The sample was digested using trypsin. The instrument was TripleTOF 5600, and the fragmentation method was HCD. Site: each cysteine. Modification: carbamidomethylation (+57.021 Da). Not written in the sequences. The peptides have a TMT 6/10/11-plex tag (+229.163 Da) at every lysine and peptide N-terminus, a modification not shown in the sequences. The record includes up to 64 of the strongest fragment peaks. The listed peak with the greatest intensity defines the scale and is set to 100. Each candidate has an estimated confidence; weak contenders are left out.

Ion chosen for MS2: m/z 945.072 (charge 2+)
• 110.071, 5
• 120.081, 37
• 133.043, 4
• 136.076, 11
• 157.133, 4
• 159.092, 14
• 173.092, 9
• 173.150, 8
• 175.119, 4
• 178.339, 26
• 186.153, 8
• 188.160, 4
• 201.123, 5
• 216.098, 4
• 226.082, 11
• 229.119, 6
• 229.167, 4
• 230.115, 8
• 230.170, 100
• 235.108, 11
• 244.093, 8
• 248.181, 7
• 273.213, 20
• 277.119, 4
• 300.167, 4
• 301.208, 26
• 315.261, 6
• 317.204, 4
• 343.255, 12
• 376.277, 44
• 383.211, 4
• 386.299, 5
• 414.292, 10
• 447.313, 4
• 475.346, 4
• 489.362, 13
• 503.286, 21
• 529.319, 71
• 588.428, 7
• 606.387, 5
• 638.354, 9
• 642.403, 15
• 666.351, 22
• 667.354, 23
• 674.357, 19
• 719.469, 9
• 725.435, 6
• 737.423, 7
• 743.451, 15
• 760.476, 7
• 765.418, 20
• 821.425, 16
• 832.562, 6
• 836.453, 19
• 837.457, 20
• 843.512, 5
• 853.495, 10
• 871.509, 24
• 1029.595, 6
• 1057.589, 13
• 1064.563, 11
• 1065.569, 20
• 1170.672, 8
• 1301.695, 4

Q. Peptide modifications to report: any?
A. Modifications to report: none.

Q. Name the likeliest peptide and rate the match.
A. ALDLTQWLMVLK, probability 99%

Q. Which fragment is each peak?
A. 159.092 imm. W | 230.170 intact tag | 273.213 a1 | 301.208 b1 | 376.277 y1 | 386.299 a2 | 414.292 b2 | 489.362 y2 | 529.319 b3 | 588.428 y3 | 642.403 b4 | 719.469 y4 | 725.435 b5-H2O | 743.451 b5 | 832.562 y5 | 843.512 a6 | 853.495 b6-H2O | 871.509 b6 | 1029.595 a7 | 1057.589 b7 | 1170.672 b8

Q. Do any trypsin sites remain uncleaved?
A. Missed cleavages: none.

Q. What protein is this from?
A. Sarcoplasmic/endoplasmic reticulum calcium ATPase 1 (ATP2A1, O14983), residues 961 to 972.

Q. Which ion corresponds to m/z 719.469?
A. m/z: 719.469 | Ion: y4 | Description: the last 4 residues (MVLK), charge 1+

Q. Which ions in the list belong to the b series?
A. b1, b2, b3, b4, b5, b6, b7 and b8.